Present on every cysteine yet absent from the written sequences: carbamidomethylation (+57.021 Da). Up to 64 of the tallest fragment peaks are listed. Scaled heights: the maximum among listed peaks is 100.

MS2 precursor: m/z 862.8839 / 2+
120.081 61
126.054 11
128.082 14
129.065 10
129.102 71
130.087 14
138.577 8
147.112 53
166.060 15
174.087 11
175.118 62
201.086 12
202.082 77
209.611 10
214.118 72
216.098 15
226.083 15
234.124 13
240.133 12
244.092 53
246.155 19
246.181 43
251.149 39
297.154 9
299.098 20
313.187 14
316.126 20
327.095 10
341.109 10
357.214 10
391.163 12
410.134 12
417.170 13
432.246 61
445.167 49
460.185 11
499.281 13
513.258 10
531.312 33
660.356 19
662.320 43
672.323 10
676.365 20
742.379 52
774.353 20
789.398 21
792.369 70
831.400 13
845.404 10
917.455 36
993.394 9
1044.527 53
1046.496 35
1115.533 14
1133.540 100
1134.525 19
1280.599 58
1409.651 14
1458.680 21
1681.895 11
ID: NSNEFSEQEEVGEVK
Probability correct: 99%
Modifications: none
Calculated monoisotopic mass: 1723.7537 Da
Explained intensity: 56%
Backbone bonds with an ion: 12 of 14
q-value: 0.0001
Precursor neutral mass: 1723.753 Da
Peak annotations: y1 +K at 147.11, y2 +V at 246.18, y4 +GE at 432.25, y5 +V at 531.31, y6 +E at 660.36, y7 +E at 789.40, y8 +Q at 917.46, y9 +E at 1046.50, y10 +S at 1133.54, y11 +F at 1280.60, y12 +E at 1409.65, b2 +NS at 202.08, b3 +N at 316.13, b4 +E at 445.17, y1-H2O at 129.10, y1-NH3 at 130.09, y3-H2O at 357.21, y10-H2O at 1115.53, b3-NH3 at 299.10, a2 at 174.09, a4 at 417.17, int(NE-CO) at 216.10, int(NE-H2O) at 226.08, int(NE) at 244.09, int(NEF) at 391.16, imm(F) at 120.08

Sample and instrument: Species of origin: Taeniopygia guttata. Experimental condition: run type: fraction series; extract: RIPA buffer protein extract, SDS-PAGE in-gel tryptic digest. Enzyme used for proteolysis: trypsin. These are HCD spectra acquired on Q Exactive.